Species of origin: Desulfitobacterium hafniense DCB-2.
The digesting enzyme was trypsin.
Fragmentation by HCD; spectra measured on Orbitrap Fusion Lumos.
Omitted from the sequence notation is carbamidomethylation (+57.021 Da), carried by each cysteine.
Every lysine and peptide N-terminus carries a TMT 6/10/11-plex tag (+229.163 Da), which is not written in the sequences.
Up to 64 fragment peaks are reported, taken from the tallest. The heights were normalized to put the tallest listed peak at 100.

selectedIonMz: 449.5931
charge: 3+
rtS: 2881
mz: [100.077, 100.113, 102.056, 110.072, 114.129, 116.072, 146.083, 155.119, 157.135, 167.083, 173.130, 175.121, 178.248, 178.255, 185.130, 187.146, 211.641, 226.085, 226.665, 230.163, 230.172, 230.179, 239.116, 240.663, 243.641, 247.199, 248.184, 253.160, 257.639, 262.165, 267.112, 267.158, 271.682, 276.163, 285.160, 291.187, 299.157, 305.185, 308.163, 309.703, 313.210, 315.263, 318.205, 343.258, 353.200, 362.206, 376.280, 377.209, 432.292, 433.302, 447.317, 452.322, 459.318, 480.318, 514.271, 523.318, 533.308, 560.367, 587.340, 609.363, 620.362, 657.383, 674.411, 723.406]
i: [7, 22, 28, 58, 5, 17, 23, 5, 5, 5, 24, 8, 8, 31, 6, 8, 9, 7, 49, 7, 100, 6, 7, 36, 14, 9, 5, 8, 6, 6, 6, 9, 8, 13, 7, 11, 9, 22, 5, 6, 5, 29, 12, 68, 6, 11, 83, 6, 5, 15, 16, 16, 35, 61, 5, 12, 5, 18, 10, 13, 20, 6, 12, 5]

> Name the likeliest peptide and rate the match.
IHENTM[Oxidation]K [very high, 98%]

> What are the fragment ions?
immonium E = 102.06 | immonium H = 110.07 | y(2)-CH4SO++ = 230.16 | whole tag = 230.17 | b(2)++ = 240.66 | y(2)++ = 262.17 | b(3)++ = 305.19 | a(1) = 315.26 | b(1) = 343.26 | b(4)-H2O++ = 353.20 | b(4)++ = 362.21 | y(1) = 376.28 | a(2) = 452.32 | y(2)-CH4SO = 459.32 | b(2) = 480.32 | y(2) = 523.32 | y(3)-CH4SO = 560.37 | b(3) = 609.36 | y(4)-CH4SO = 674.41 | b(4) = 723.41

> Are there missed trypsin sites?
Zero.

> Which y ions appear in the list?
y1 and y2.

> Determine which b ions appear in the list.
b1, b2, b3 and b4.